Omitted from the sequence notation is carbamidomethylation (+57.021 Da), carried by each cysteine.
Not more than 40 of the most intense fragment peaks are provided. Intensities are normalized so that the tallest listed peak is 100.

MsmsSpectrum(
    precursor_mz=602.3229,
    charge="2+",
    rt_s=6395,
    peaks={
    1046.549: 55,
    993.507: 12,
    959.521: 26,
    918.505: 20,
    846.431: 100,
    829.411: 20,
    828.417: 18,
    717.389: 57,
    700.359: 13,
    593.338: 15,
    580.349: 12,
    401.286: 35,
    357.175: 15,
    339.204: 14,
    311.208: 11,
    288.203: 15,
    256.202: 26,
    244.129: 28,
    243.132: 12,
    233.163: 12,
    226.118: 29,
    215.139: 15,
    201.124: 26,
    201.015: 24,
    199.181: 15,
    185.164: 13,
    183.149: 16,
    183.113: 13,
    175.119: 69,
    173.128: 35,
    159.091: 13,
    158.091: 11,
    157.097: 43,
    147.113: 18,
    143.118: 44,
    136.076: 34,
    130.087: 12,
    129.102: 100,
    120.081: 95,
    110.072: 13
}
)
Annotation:
175.12,y1 +R
993.51,y8
829.41,b7
158.09,y1-NH3
183.15,a2
120.08,imm F
Match: PLNELFDVTR
ID confidence: 40%
Next best: none of these (60%)
Neutral mass: 1202.631 Da

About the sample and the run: Species: Tenebrio molitor. Sample details: material: ovary; time: 1 days post-eclosion. For digestion, trypsin was used. Spectra from Q Exactive HF, fragmentation method HCD.